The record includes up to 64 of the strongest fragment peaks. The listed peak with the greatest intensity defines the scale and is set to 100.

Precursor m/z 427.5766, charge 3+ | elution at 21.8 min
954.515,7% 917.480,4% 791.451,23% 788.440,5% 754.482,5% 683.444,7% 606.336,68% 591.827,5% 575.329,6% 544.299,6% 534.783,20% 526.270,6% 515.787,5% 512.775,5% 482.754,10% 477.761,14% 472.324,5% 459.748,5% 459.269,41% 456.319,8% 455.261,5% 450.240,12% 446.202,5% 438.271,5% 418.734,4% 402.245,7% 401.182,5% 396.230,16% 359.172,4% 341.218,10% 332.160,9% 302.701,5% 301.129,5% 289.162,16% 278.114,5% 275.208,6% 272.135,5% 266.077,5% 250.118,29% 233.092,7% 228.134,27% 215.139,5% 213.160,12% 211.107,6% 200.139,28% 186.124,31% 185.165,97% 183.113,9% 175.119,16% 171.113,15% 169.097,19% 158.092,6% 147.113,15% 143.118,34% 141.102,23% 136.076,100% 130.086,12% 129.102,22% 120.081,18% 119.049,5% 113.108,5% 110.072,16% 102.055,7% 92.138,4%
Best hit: VINYK(+57.02)FGLGGR - probable, 90%
Modified residues: carbamidomethylation on K5; Molecular formula: C59H93N17O15; Precursor mass error: +3.3 ppm; Intensity explained: 64%; Protein: Pyruvate flavodoxin/ferredoxin oxidoreductase domain protein (Cthe_2392, A3DI15); Residues whose order the peaks leave open: V1-I2
Fragment matches: 120.081 imm F, 136.076 imm Y, 143.118 GL-CO internal, 158.092 y1-NH3, 171.113 GL internal, 175.119 y1, 185.165 a2, 200.139 IN-CO internal, 213.160 b2, 228.134 IN internal, 250.118 NY-CO internal, 272.135 y3-NH3, 278.114 NY internal, 289.162 y3, 396.230 y7++, 402.245 y4, 459.269 y5, 477.761 y8++, 526.270 y9-NH3++, 534.783 y9++, 606.336 y6, 791.451 y7, 954.515 y8

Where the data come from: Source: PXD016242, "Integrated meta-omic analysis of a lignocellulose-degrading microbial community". Cells separated from substrate by centrifugation, bead-beating lysis, SDS-PAGE with each lane cut into 16 slices, in-gel trypsin digestion, C18 desalting; nanoLC-MS/MS on Q Exactive, 90 min gradient, data-dependent top-10, label-free quantification. Conditions of this sample: organism: SEM1b microbial consortium (Ruminiclostridium thermocellum, Coprothermobacter proteolyticus, Methanothermobacter thermautotrophicus and others); material: cells from culture; medium: spruce cellulose medium; time: 38 h. Digested with trypsin. Acquisition: HCD on Q Exactive.